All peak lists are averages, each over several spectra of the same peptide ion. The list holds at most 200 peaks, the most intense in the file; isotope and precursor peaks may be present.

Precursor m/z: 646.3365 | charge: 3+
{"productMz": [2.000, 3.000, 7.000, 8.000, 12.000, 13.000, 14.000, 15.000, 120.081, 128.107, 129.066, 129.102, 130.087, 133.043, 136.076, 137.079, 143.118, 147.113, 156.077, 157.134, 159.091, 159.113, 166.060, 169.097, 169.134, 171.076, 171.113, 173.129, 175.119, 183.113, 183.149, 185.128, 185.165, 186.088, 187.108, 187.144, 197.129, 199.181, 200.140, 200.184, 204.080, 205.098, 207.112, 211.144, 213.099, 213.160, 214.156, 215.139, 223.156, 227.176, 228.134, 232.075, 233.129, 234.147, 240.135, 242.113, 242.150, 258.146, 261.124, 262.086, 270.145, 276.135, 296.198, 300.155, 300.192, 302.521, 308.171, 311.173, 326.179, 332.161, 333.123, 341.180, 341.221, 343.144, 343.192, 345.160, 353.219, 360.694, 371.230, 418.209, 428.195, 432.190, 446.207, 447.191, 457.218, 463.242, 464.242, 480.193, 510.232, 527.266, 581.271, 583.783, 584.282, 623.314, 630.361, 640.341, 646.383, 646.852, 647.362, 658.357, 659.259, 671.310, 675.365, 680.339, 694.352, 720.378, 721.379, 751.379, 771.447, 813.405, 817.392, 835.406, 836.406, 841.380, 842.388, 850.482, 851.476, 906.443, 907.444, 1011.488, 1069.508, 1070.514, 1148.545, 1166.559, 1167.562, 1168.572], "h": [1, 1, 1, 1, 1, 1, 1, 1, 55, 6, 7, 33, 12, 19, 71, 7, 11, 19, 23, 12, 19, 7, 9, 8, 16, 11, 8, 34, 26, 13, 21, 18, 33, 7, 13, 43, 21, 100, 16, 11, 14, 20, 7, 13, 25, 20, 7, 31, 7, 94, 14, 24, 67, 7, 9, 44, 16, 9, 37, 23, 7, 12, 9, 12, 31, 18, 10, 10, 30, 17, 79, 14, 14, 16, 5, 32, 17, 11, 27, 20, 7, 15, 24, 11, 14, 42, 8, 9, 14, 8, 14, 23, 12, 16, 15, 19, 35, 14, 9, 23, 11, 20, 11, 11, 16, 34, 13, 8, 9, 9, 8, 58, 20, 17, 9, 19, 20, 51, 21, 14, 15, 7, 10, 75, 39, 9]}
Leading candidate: ILVTC(+57.02)ALPYAN(+0.98)GSIHLGH (high)
Mods: carbamidomethylation on C5 and deamidation on N11
Monoisotopic mass: 1935.9877 Da
From protein: Methionine--tRNA ligase (metG, P00959)
Protein positions: 8-25
Order not fixed by the main ion series: V3-A6, G12-I14
Assignments:
m/z 156.077: y1
m/z 213.099: y2
m/z 326.179: y3
m/z 463.242: y4
m/z 720.378: y7
m/z 360.694: y7^2+
m/z 835.406: y8
m/z 418.209: y8^2+
m/z 906.443: y9
m/z 1069.508: y10
m/z 1166.559: y11
m/z 583.783: y11^2+
m/z 227.176: b2
m/z 658.357: b6
m/z 771.447: b7
m/z 308.171: y3-18
m/z 817.392: y8-18
m/z 1148.545: y11-18
m/z 850.482: b8-18
m/z 199.181: a2
m/z 630.361: a6
m/z 240.135: int. GSI-18
m/z 258.146: int. GSI
m/z 332.161: int. PYA
m/z 333.123: int. TC(+57.02)A
m/z 345.160: int. C(+57.02)AL
m/z 432.190: int. VTC(+57.02)A
m/z 446.207: int. TC(+57.02)AL
m/z 447.191: int. PYAN(+0.98)
m/z 133.043: imm. C(cam)
m/z 136.076: imm. Y
m/z 137.079: imm. Y 13C
m/z 200.184: a2 13C
m/z 464.242: y4 13C
m/z 584.282: y11^2+ 13C
m/z 721.379: y7 13C
m/z 836.406: y8 13C
m/z 851.476: b8-18 13C
m/z 907.444: y9 13C
m/z 1070.514: y10 13C
m/z 1167.562: y11 13C
m/z 1168.572: y11 13C2

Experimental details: The material is from Escherichia coli. Precursors were fragmented using HCD.